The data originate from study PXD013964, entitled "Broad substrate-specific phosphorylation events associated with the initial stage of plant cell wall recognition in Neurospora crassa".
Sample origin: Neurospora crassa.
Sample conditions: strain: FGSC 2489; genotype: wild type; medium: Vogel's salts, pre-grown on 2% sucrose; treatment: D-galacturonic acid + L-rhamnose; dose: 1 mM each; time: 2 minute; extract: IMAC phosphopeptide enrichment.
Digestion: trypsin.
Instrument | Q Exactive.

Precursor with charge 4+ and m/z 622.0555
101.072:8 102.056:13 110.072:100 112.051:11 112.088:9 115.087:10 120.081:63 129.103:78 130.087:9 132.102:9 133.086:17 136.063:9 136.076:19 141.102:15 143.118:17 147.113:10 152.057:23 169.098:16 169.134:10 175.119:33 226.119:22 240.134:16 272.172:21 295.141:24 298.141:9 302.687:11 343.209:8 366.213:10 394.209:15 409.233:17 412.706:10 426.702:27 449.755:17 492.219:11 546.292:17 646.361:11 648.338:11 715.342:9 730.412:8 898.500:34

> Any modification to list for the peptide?
Yes, it has phosphorylation on S12.

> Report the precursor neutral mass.
Neutral mass = 4 × (m/z − 1.00728) = 2484.193 Da.

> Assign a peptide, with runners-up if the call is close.
1. KDQQSQHMIPQS[Phospho]VPAALHHPR [high, 99%]

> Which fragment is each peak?
imm. Q 101.072
imm. H 110.072
imm. R-NH3 112.088
int. PA-CO 141.102
int. PA 169.098
y1 175.119
b2-H2O 226.119
int. PAA 240.134
y2 272.172
y3 409.233
b7++ 426.702
y8++ 449.755
b8++ 492.219
y4 546.292
y12-H3PO4++ 646.361
b6 715.342
y6 730.412
y8 898.500

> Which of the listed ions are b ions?
b6, b7 and b8.

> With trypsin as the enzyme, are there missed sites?
1 missed, following K1.

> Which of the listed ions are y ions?
y1, y2, y3, y4, y6 and y8.

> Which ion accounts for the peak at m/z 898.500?
The peak at m/z 898.500 comes from y8, that is, the last 8 residues (PAALHHPR), charge 1+.